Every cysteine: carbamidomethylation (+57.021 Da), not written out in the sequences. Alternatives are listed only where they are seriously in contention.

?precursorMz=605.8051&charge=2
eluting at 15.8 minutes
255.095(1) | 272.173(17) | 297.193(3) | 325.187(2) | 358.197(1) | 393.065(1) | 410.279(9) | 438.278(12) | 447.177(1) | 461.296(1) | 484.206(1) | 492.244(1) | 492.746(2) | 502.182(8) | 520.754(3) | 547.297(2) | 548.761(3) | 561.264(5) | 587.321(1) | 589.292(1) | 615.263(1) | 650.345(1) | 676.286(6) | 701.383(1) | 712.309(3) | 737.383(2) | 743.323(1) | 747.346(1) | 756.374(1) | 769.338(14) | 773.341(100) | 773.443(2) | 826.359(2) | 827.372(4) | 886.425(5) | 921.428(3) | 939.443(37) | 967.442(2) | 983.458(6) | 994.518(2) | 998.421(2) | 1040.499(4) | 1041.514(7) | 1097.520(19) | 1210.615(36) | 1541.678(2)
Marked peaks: 272.17 (y2 +PR), 561.26 (y5 +SSD), 676.29 (y6 +D), 773.34 (y7 +P), 886.43 (y8 +L), 492.24 (y9++ +P), 1040.50 (y10 +G), 520.75 (y10++), 1097.52 (y11 +G), 325.19 (b4), 650.35 (b7 +LPD), 737.38 (b8 +S), 939.44 (b10 +SD), 921.43 (b10-H2O), 297.19 (a4)
Ranked matches:
1) IGGPLPDSSDPR (0.99)
Theoretical neutral mass: 1209.5990 Da; Mass error: -2.7 ppm; Intensity explained: 61%; Bond coverage: 9 of 11; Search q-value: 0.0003; Taxon: Phytophthora nicotianae; Neutral mass: 1209.596 Da; Residues whose order the peaks leave open: S9-D10, P11-R12

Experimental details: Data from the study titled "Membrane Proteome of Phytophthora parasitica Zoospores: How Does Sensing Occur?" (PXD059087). The sample derives from Phytophthora nicotianae. Sample details: material: zoospore cell body membrane fraction; time: zoospore stage; medium: V8 liquid medium, then 2% water agar for 7 days, zoospores released in water; extract: membrane-enriched (Mem-PER), SDS-PAGE gel band in-gel tryptic digest. Protease: trypsin. Spectrometer: timsTOF Pro.